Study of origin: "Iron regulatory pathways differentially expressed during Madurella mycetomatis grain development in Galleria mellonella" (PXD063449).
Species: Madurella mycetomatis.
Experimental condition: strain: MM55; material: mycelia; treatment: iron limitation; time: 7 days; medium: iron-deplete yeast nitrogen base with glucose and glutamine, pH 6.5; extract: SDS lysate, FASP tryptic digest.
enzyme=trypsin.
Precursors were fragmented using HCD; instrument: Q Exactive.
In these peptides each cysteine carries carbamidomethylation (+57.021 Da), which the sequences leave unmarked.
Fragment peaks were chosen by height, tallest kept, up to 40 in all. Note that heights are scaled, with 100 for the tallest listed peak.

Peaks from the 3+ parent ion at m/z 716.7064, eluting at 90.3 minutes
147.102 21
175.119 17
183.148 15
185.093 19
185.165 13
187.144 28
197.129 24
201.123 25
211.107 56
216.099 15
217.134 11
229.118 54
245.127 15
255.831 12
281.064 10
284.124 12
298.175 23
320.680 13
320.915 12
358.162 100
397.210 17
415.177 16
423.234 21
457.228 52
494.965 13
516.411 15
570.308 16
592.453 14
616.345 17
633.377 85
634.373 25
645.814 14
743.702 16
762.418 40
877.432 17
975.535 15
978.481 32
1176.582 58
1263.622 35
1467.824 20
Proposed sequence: [+42.0106]-SVEVITTISPTTDEPIFTR
Certainty: 99%
Mods: acetylation on the N-terminus | Calculated monoisotopic mass: 2147.0998 Da | Mass error: -1.1 ppm | Intensity explained: 65% | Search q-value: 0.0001 | Species: Madurella mycetomatis | Observed mass: 2147.097 Da
Peak labels: y1 at 175.12 | internal SP at 185.09 | a2 at 201.12 | b2-H2O at 211.11 | b2 at 229.12 | internal ISP at 298.18 | b3 at 358.16 | y3 at 423.23 | b4 at 457.23 | b5 at 570.31 | y5-NH3 at 616.35 | y5 at 633.38 | y6 at 762.42 | y7 at 877.43 | y8 at 978.48 | y10 at 1176.58 | y11 at 1263.62